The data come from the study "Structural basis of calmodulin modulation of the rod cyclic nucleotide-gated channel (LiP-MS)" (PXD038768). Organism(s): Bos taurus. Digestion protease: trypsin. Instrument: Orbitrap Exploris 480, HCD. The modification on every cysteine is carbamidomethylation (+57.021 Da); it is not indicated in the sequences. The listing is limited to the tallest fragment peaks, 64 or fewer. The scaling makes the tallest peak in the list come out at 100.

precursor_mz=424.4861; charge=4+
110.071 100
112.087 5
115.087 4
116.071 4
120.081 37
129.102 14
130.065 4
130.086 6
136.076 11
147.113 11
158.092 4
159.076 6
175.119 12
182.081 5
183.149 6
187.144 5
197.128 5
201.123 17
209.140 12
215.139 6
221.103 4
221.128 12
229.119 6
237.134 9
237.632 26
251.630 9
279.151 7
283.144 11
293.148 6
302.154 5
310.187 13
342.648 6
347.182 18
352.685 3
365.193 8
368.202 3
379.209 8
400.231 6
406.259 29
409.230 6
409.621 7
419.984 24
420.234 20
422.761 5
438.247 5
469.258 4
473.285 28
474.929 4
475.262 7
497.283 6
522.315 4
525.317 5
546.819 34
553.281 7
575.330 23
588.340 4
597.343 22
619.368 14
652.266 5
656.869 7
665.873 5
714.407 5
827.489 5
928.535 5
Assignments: imm(H) = 110.071, imm(F) = 120.081, y9^2 = 546.819, y8^2 = 473.285, prec-H2O^4 = 419.984, y5 = 575.330, y10^2 = 597.343, prec-NH3^4 = 420.234, b3-H2O = 347.182, y1 = 175.119, a2 = 209.140, b2 = 237.134, b4^2 = 251.630, b3 = 365.193, y3 = 379.209, y11-H2O^2 = 656.869, internal TL = 215.139, b5-H2O^2 = 293.148, y7-NH3 = 827.489, y6-NH3 = 714.407, y7^2 = 422.761, internal PV = 197.128, y11^2 = 665.873, internal TL-CO = 187.144, y8-NH3 = 928.535, imm(R-NH3) = 112.087, b5^2 = 302.154, y10-H2O^2 = 588.340, y1-NH3 = 158.092
Putative peptide: HVQHTFTLRPVGFR, probability 99%
Formula: C78H119N25O18 | Monoisotopic mass: 1693.9165 Da | Error: -0.7 ppm | Explained intensity: 60% | Bond coverage: 9 of 13 | Observed mass: 1693.915 Da | Stretches of unproven order: H1-V2, L8-R9, P10-V11, G12-F13